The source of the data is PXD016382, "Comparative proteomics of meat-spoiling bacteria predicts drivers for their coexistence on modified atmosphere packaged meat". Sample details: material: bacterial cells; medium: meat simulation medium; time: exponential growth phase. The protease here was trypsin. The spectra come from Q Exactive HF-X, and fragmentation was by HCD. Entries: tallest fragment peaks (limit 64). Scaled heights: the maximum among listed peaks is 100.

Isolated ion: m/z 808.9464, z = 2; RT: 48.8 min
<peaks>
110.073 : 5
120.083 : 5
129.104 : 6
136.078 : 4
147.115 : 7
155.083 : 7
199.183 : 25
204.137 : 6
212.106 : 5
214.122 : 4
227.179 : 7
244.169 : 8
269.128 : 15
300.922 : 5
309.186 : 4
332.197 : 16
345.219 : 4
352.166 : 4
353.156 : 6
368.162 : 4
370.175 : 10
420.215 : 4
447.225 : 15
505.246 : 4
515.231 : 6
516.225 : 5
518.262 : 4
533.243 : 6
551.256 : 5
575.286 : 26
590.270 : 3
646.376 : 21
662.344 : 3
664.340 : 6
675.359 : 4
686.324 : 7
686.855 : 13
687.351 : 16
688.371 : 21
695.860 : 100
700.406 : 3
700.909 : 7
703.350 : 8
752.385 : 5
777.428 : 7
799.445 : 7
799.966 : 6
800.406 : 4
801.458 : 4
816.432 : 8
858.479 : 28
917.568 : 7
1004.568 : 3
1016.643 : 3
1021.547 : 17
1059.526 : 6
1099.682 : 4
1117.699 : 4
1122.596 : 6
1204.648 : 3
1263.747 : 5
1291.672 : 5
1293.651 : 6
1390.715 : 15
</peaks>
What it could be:
* LIPGNTYGIIGAN[+0.9840]GAGK, probability 0.99
PTMs: deamidation on N13 | Chemical formula: C72H117N19O23 | Calculated mass: 1615.8570 Da | Mass error: +13.2 ppm | Matched intensity: 65% | Bond coverage: 13 of 16 | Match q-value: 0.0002 | Precursor neutral mass: 1615.878 Da | Order taken from the database: G4-N5, G14-A15
Identified fragments:
129.104	y1-H2O
136.078	imm(Y)
147.115	y1
155.083	internal PG
199.183	a2
204.137	y2
227.179	b2
269.128	internal PGN
332.197	y4
370.175	internal PGNT
447.225	y5
518.262	y6
533.243	internal PGNTY
575.286	y7
686.855	y15-H2O²⁺
687.351	y15-NH3²⁺
688.371	y8
695.860	y15²⁺
801.458	y9
816.432	b8
858.479	y10
1021.547	y11
1122.596	y12
1293.651	y14
1390.715	y15